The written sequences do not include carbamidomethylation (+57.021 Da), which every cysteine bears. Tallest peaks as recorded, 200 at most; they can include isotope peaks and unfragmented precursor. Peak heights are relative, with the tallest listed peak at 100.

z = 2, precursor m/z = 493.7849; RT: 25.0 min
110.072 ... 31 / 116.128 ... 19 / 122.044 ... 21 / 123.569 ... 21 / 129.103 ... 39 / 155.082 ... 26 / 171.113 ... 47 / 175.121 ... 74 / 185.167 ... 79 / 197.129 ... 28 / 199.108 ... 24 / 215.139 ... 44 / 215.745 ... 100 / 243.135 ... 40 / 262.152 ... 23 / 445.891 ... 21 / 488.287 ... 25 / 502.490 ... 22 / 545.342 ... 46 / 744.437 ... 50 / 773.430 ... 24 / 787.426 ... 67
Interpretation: LEAQAVLSR
Match confidence: near certain, 99%
Lower-ranked matches: none in contention
Calculated monoisotopic mass: 985.5556 Da
Residues the ladder does not order: L1-E2, A3-Q4, A5-L7
Identified fragments: 175.12 y1 | 215.14 a2 | 243.14 b2 | 262.15 y2 | 545.34 y5 | 744.44 y7

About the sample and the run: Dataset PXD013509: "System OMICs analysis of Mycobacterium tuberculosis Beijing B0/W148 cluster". Organism: Mycobacterium tuberculosis. Cleaved with trypsin. Note that the instrument was Q Exactive.